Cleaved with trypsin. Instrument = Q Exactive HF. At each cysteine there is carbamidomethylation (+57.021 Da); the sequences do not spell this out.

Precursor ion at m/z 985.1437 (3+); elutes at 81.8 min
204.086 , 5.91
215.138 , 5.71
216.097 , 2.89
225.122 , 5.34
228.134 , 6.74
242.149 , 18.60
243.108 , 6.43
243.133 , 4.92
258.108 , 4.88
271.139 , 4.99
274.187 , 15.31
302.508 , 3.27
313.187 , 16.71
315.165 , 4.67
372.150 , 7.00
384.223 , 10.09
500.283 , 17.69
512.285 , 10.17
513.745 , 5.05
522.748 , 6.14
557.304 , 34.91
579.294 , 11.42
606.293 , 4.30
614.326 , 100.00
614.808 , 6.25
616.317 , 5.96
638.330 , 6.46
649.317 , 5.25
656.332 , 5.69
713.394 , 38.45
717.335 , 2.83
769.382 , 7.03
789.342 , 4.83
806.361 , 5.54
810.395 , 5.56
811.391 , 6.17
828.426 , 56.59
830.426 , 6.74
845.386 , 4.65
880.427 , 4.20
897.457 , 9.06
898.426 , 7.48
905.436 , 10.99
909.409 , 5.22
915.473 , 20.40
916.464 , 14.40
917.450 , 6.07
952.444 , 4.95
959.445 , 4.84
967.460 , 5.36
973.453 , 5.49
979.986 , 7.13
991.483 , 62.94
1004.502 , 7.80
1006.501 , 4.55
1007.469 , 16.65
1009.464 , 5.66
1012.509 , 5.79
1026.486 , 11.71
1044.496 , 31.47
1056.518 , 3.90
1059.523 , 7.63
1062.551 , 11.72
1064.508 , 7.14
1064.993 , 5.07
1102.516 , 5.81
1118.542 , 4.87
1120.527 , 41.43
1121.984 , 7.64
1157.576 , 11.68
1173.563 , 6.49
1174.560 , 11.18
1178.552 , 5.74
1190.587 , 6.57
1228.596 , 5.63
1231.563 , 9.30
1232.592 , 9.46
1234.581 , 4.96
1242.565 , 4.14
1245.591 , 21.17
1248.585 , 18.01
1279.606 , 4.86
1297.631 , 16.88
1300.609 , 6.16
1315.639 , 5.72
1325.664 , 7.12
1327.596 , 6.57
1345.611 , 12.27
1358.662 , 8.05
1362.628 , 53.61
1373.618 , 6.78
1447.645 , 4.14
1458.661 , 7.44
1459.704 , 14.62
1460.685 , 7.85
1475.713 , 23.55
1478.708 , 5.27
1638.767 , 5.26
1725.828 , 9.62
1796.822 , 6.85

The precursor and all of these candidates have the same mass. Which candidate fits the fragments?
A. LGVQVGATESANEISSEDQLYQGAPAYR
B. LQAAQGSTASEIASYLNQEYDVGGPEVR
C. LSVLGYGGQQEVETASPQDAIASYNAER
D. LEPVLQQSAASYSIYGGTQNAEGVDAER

Answer: B, LQAAQGSTASEIASYLNQEYDVGGPEVR. The number of matched b and y ions is 0 for A, 21 for B, 2 for C and 1 for D.

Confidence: very strong
Fragment annotation: 274.187 (y2), 500.283 (y4), 557.304 (y5), 614.326 (y6), 713.394 (y7), 991.483 (y9), 1120.527 (y10), 1248.585 (y11), 1362.628 (y12), 1475.713 (y13), 1638.767 (y14), 242.149 (b2), 313.187 (b3), 384.223 (b4), 512.285 (b5), 656.332 (b7), 828.426 (b9), 1044.496 (b11), 1157.576 (b12), 1315.639 (b14), 1478.708 (b15), 1102.516 (y10-H2O), 1231.563 (y11-NH3), 1345.611 (y12-NH3), 225.122 (b2-NH3), 638.330 (b7-H2O), 811.391 (b9-NH3), 898.426 (b10-NH3), 1026.486 (b11-H2O), 1297.631 (b14-H2O), 215.138 (internal EI-CO), 228.134 (internal LN), 243.108 (internal NQ), 243.133 (internal EI), 258.108 (internal QE), 271.139 (internal QAA), 372.150 (internal NQE)